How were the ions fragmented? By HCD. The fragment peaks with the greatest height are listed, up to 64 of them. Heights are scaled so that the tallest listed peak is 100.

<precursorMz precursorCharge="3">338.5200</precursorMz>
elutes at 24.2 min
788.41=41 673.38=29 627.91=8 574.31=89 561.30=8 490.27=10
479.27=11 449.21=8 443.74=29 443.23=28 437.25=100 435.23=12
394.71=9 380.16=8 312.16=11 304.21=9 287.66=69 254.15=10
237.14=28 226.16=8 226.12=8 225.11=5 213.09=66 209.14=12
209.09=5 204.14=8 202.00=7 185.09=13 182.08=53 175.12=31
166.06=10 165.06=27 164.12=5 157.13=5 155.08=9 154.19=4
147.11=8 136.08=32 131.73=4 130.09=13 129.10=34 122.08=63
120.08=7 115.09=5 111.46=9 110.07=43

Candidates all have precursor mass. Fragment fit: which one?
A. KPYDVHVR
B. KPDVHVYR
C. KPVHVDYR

B, KPDVHVYR. Matched b and y ions stand at 5 for A, 9 for B and 5 for C.

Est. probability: 90%
Peak identities: 437.25 (y3) | 574.31 (y4) | 287.66 (y4++) | 213.09 (internal PD) | 110.07 (Imm-H) | 788.41 (y6) | 136.08 (Imm-Y) | 175.12 (y1) | 673.38 (y5) | 443.74 (y7++ M+1) | 237.14 (internal VH) | 443.23 (y7++) | 185.09 (internal PD-CO) | 209.14 (internal VH-CO) | 312.16 (internal PDV) | 394.71 (y6++) | 226.16 (b2)